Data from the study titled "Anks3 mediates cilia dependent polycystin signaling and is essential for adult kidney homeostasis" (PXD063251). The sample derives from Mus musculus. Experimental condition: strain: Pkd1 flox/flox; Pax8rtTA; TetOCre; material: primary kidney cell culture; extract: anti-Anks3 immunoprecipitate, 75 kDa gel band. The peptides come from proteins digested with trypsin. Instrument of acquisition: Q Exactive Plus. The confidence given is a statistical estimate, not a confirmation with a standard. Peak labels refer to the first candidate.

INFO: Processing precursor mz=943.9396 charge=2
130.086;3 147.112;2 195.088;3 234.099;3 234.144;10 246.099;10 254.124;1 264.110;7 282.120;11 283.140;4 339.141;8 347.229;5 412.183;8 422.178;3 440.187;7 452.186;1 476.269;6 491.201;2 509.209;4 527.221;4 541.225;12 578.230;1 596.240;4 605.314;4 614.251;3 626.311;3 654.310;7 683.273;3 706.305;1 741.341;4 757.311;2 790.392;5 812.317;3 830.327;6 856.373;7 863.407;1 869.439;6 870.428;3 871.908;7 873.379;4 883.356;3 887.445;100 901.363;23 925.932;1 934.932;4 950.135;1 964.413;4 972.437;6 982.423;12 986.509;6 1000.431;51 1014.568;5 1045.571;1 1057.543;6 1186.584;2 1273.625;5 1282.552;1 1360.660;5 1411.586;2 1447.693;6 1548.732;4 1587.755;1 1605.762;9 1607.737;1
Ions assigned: 887.445 y(8), 1000.431 b(11), 901.363 b(10), 982.423 b(11)-H2O, 541.225 internal PGQEE, 282.120 b(3), 234.144 y(2), 1605.762 y(16), 412.183 internal PGQE, 339.141 b(4), 440.187 b(5), 654.310 internal PGQEEL, 871.908 y(17)²⁺, 264.110 b(3)-H2O, 986.509 y(9), 830.327 b(9), 1057.543 y(10), 869.439 y(8)-H2O, 1447.693 y(14), 972.437 a(11), 476.269 y(4), 347.229 y(3), 1273.625 y(12), 790.392 y(7), 1360.660 y(13), 934.932 precursor-H2O²⁺, 596.240 b(7)-H2O, 527.221 b(6), 1548.732 y(15), 283.140 internal PGQ, 605.314 y(5), 509.209 b(6)-H2O, 130.086 y(1)-NH3, 883.356 b(10)-H2O, 614.251 b(7), 812.317 b(9)-H2O, 870.428 y(8)-NH3, 683.273 b(8)-H2O, 195.088 internal HG, 422.178 b(5)-H2O, 147.112 y(1), 1186.584 y(11), 863.407 y(17)-NH3²⁺, 1282.552 b(14), 254.124 a(3), 706.305 b(15)²⁺, 1587.755 y(16)-H2O
Putative IDs:
1) GSHGTSSSEAVPGQEELSK (0.99)
Chemical formula: C76H123N23O33 | Monoisotopic mass: 1885.8654 Da | Mass error: -0.4 ppm | Bond coverage: 16 of 18 | Protein match: Rab11 family-interacting protein 5 (Rab11fip5, Q8R361)